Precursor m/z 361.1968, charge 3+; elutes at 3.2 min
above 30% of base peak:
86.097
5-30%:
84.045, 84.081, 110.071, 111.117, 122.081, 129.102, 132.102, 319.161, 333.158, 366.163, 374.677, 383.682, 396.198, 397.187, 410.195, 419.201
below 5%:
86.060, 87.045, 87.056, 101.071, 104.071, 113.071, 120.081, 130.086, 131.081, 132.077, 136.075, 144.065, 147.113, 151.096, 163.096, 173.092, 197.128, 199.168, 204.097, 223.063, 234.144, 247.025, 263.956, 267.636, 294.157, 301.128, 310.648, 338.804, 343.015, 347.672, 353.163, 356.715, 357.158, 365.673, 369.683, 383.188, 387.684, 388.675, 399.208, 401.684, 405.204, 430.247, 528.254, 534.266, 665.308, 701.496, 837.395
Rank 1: NQREHTALL (near certain, 99%)
Elemental formula: C45H76N16O15 | Intensity explained: 62% | Bonds covered: 6 of 8 | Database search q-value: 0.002 | Taxon: Homo sapiens | Neutral mass: 1080.569 Da
Matched peaks: y1 = 132.102, b3 = 399.208, b4 = 528.254, b5 = 665.308, b5^2 = 333.158, b6^2 = 383.682, b7 = 837.395, b7^2 = 419.201, b6-H2O^2 = 374.677, b7-H2O^2 = 410.195, a1 = 87.056, int TA = 173.092, imm. E-H2O = 84.045, imm. L/I = 86.097, imm. Q = 101.071, imm. H = 110.071

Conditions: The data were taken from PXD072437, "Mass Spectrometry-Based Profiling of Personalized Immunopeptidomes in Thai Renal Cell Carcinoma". Sample source (organism): Homo sapiens. Sample conditions: material: kidney tumour tissue; clinical group: renal cell carcinoma; extract: HLA class I immunopeptides (W6/32 immunoprecipitation); fraction: 1. No protease digestion was performed before the peptides were measured. Spectrometer: Q Exactive HF.